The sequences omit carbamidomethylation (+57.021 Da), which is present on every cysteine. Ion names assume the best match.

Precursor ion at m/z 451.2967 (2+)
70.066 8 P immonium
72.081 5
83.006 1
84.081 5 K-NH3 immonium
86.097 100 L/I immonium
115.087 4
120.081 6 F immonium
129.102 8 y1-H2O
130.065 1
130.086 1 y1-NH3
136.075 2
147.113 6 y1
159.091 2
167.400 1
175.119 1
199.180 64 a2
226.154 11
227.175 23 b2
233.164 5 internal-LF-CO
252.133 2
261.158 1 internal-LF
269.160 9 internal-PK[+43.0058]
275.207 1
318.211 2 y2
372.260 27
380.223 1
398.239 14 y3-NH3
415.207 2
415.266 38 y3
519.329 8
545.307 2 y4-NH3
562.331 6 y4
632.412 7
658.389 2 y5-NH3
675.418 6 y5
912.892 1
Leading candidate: LILFPK[+43.0058]K
Certainty: fairly confident
Modified residues: carbamylation on K6
Formula: C45H76N10O9
Theoretical neutral mass: 900.5797 Da
Error: -0.9 ppm
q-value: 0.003
Protein: 60S ribosomal protein L13 (DPMN_177720, A0A9D4IKG3)
Residues: 124-130
Taxon: Dreissena polymorpha
Precursor neutral mass: 900.579 Da
Stretches of unproven order: none

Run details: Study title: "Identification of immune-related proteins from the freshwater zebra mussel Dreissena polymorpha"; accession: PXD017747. Sample: Dreissena polymorpha. Proteolysis: trypsin. Acquired on Q Exactive HF.